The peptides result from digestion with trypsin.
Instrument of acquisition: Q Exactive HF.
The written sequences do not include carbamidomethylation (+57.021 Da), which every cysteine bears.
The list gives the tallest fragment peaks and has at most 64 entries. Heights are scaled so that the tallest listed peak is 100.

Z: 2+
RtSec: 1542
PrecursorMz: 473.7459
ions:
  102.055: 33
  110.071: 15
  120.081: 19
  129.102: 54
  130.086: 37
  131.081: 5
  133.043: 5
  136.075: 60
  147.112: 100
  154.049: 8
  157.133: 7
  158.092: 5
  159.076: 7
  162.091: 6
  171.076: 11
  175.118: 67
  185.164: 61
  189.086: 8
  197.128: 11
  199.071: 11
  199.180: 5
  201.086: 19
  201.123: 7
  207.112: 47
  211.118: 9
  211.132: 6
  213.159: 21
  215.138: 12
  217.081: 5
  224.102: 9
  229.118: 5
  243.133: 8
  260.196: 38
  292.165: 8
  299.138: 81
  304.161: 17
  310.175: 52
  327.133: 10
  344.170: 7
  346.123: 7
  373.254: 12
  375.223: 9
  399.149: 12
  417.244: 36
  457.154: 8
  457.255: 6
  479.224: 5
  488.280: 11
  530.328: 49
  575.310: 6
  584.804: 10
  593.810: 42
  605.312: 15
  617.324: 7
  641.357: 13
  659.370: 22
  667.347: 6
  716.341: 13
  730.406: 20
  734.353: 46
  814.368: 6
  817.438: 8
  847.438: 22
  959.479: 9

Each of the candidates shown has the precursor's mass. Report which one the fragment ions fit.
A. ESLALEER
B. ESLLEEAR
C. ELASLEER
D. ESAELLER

Answer: D
Count of matched b and y ions: 6 for A, 5 for B, 4 for C and 8 for D.

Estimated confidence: 0.99
Annotated peaks: 102.055: a1+, 158.092: y1-NH3+, 175.118: y1+, 189.086: a2+, 199.071: b2-H2O+, 217.081: b2+, 304.161: y2+, 399.149: b4-H2O+, 417.244: y3+, 530.328: y4+, 641.357: y5-H2O+, 659.370: y5+, 730.406: y6+, 817.438: y7+